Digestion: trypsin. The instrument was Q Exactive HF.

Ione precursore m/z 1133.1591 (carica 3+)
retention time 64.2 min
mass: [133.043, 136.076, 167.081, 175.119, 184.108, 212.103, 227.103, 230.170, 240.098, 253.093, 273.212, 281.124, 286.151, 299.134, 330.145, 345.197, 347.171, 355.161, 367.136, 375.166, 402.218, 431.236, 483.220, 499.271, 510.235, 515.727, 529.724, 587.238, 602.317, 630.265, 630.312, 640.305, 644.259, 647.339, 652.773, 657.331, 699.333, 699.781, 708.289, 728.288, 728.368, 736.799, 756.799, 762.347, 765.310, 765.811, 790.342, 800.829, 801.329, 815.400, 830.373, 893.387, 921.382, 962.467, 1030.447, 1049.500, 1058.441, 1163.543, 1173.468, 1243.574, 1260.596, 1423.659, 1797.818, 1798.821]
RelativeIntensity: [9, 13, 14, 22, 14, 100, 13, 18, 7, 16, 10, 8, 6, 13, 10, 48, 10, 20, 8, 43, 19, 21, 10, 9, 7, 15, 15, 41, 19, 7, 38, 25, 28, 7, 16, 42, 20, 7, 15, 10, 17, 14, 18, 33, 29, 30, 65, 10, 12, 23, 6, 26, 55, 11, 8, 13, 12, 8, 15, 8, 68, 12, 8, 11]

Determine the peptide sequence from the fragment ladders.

The precursor has m/z 1133.1591 and charge 3+, which gives a neutral mass of 3396.455 Da.

Starting from water plus a proton (19.018), the y series reads from the C-terminus:
y1 175.119: +156.101 = R
y3 431.236: +256.117 = a gap consistent with Q + Q
y5 657.331: +226.095 = perhaps E + P (order unknown)
y6 728.368: +71.037 = A
y7 815.400: +87.032 = S
y8 962.467: +147.067 = F
y9 1049.500: +87.033 = S
y10 1163.543: +114.043 = N
y11 1260.596: +97.053 = P
y12 1423.659: +163.063 = Y
y? 1797.818: +374.159 = a gap, not read here
Subtracting the last y ion from MH+: 1599.64 = a gap, not read here

b fragments, read from the N-terminus, starting with one proton (1.007):
b1 345.197: +344.190 = D with the terminal +229.16
b2 402.218: +57.021 = G
b3 499.271: +97.053 = P
b4 630.312: +131.041 = M
b5 790.342: +160.030 = C(+57.02)
b6 921.382: +131.040 = M
b7 1058.441: +137.059 = H
b8 1173.468: +115.027 = D

The complement of y 1797.818 lies 427.18 from b 1173.468: a gap, not read here

Combined: (tmt)-DGPMC(cam)MHD<gap 427.18><gap 374.159>YPNSFSA<gap 226.095><gap 256.117>R. These steps give only the mass of each gap.

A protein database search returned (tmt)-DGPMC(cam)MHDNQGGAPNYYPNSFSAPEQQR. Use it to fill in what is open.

- NQGGA: calculated 427.182, observed 427.18
- PNY: calculated 374.159, observed 374.159
- PE: calculated 226.095, observed 226.095
- QQ: calculated 256.117, observed 256.117
The peptide's calculated mass is 3396.455 Da.

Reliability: confident
Assignments: imm(C(cam)) 133.043, imm(Y) 136.076, y1 175.119, int(PN-CO) 184.108, int(PN) 212.103, int(PE) 227.103, cleaved tag 230.170, int(HD) 253.093, int(PNS-H2O) 281.124, y2-NH3 286.151, int(PNS) 299.134, b1 345.197, int(PEQ) 355.161, int(HDN) 367.136, int(PNY) 375.166, b2 402.218, y3 431.236, int(PEQQ) 483.220, b3 499.271, b7++ 529.724, b8++ 587.238, a4 602.317, b4 630.312, y5-NH3 640.305, b9++ 644.259, y5 657.331, b10-NH3++ 699.781, b10++ 708.289, b11-NH3++ 728.288, y6 728.368, b11++ 736.799, b12-NH3++ 756.799, a5 762.347, b12++ 765.310, b12++ 13C 765.811, b5 790.342, b13++ 800.829, b13++ 13C 801.329, y7 815.400, a6 893.387, b6 921.382, y8 962.467, a7 1030.447, y9 1049.500, b7 1058.441, y10 1163.543, b8 1173.468, y11-NH3 1243.574, y11 1260.596, y12 1423.659, y15 1797.818, y15 13C 1798.821